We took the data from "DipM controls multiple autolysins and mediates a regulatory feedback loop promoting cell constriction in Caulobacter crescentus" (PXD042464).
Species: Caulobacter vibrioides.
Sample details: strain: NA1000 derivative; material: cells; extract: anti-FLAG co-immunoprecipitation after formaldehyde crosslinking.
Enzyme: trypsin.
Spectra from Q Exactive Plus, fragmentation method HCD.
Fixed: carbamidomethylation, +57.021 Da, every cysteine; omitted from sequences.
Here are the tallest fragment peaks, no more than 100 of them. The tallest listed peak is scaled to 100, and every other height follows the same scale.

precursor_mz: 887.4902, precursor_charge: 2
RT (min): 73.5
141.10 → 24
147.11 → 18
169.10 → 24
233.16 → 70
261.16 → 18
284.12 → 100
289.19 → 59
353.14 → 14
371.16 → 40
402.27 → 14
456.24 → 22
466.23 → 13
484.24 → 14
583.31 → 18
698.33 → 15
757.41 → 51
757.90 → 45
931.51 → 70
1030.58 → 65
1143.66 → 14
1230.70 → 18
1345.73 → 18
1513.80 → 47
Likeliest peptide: IFPADSLVDETLAIAAK
P(correct): 90%
Formula: C81H132N18O26
Calculated mass: 1772.9560 Da
Precursor mass error: +5.5 ppm
Bonds covered: 9 of 16
Protein match: enoyl-CoA hydratase (CCNA_00006, A0A0H3C490)
Position in protein: 184-200
Taxon: Caulobacter vibrioides
Order not shown by the fragments: I1-F2, P3-A4, D9-A13
Peaks accounted for: internal PA-28 at 141.10, y1 at 147.11, internal PA at 169.10, a2 at 233.16, b2 at 261.16, internal PAD at 284.12, y3 at 289.19, internal PADS at 371.16, y4 at 402.27, internal PADSL at 484.24, internal PADSLV at 583.31, y15^2 at 757.41, y9 at 931.51, y10 at 1030.58, y11 at 1143.66, y12 at 1230.70, y13 at 1345.73